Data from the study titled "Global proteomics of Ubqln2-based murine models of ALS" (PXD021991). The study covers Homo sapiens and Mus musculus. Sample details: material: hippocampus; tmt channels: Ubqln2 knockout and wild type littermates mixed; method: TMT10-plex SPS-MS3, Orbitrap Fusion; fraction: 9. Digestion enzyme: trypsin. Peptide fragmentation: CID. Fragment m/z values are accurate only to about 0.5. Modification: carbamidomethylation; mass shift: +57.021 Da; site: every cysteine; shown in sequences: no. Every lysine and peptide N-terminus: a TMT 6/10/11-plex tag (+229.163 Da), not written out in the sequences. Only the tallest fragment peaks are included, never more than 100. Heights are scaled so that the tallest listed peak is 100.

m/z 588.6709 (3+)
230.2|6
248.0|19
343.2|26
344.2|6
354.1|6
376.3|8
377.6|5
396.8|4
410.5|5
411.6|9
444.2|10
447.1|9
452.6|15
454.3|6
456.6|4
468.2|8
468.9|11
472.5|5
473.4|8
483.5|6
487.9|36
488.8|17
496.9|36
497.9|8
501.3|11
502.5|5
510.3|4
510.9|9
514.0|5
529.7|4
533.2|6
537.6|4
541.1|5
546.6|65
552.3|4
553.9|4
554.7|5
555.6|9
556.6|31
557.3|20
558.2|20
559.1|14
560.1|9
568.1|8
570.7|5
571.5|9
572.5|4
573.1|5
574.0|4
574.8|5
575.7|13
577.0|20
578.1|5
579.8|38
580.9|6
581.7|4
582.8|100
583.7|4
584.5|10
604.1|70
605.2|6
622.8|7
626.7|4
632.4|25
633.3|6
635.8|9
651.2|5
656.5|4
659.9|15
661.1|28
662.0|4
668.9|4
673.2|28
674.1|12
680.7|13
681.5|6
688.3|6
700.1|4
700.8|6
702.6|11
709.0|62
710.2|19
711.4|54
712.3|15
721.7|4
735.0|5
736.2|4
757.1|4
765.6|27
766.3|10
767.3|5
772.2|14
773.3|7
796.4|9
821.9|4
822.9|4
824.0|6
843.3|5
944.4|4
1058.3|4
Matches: {"HQLVLTAVDGGTPAR": "99%"}
Mass error: +0.9 ppm
Share of listed intensity explained: 45%
Backbone bonds with an ion: 9 of 14
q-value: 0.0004
Measured neutral mass: 1762.991 Da
Residues the ladder does not order: H1-Q2, L3-L5, P13-R15
Marked peaks: 248.0 = b2++, 343.2 = y3, 444.2 = y4, 487.9 = b7-H2O++, 496.9 = b7++, 501.3 = y5, 546.6 = b8++, 558.2 = y6, 582.8 = precursor-H2O+++, 604.1 = b9++, 632.4 = b10++, 635.8 = y13++, 661.1 = b11++, 673.2 = y7, 674.1 = y7 isotope, 711.4 = b12++, 772.2 = y8, 773.3 = y8 isotope, 843.3 = y9, 944.4 = y10